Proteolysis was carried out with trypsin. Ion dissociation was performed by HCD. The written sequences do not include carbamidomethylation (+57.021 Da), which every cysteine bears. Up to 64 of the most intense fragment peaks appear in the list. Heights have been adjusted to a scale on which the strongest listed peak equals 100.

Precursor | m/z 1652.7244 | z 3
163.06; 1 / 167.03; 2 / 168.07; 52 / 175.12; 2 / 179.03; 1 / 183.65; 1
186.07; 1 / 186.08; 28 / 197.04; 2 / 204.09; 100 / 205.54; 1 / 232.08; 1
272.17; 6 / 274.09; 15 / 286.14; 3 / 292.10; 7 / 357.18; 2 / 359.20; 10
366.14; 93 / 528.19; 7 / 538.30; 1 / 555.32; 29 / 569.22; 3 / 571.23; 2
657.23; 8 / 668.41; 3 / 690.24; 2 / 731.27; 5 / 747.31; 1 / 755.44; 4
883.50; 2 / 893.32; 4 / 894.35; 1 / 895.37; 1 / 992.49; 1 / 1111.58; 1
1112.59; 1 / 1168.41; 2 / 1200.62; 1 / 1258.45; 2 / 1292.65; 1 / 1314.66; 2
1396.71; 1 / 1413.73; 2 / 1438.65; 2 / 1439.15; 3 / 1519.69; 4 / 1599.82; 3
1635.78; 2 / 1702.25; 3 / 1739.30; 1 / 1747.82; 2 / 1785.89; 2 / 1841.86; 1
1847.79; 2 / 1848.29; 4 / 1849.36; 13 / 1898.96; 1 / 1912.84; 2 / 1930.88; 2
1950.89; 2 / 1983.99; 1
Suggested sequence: DAVAFTCEPETQDATYLWWVNNQSLPVSPR, glycosylated (about 1461 Da of glycan, composition uncertain), taking the precursor as the M+1 isotope peak
Probability: 90%
Peak annotations:
204.09 ox HexNAc
366.14 ox HexHexNAc
168.07 ox HexNAc-2H2O
555.32 y_5+
186.08 ox HexNAc-H2O
1849.36 Y1++
359.20 y_3+
528.19 ox Hex2HexNAc
272.17 y_2+
755.44 y_7+
286.14 b_3+
668.41 y_6+
1747.82 Y0++
1950.89 Y2++
357.18 b_4+
175.12 y_1+
883.50 y_8+
571.23 int PETQD
1912.84 b_17+
747.31 b_7-H2O+
1112.59 y_10+ M+1
538.30 y_5-NH3+
1111.58 y_10+